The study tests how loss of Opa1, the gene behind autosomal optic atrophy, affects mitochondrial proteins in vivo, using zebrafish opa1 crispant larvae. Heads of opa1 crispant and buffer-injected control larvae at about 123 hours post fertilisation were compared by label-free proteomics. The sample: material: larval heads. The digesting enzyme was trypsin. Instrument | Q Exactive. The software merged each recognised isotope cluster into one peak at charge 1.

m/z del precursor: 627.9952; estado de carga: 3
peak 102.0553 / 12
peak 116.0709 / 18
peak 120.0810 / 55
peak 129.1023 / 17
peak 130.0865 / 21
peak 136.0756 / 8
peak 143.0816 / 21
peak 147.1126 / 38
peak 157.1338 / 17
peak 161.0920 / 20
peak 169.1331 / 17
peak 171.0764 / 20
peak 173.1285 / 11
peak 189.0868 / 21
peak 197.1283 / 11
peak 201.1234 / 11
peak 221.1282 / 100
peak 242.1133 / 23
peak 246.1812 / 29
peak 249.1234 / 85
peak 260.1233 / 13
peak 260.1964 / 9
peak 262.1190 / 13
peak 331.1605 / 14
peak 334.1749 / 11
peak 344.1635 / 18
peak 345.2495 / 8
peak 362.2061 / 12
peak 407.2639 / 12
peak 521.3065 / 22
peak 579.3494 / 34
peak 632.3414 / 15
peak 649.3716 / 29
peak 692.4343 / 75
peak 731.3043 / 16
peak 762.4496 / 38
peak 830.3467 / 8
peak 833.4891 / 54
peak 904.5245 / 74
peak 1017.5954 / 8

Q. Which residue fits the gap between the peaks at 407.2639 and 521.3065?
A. The spacing of 114.0426 matches asparagine (N), whose residue mass is 114.0429.

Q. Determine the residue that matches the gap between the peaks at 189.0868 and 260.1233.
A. Here the gap is 71.0365, a match for alanine (A) with its residue mass of 71.0371.

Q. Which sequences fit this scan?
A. STAAFNGESLAALQNFLK
P(correct): 0.99

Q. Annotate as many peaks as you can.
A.
Imm-E: 102.0553
Imm-F: 120.0810
y1-H2O: 129.1023
y1-NH3: 130.0865
int(AA): 143.0816
y1: 147.1126
a2: 161.0920
b2-H2O: 171.0764
int(SL-CO): 173.1285
b2: 189.0868
int(SL): 201.1234
b3-H2O: 242.1133
b3: 260.1233
y2: 260.1964
int(FN): 262.1190
b4: 331.1605
y3: 407.2639
y4: 521.3065
y5-NH3: 632.3414
y5: 649.3716
y6: 762.4496
y7: 833.4891
y8: 904.5245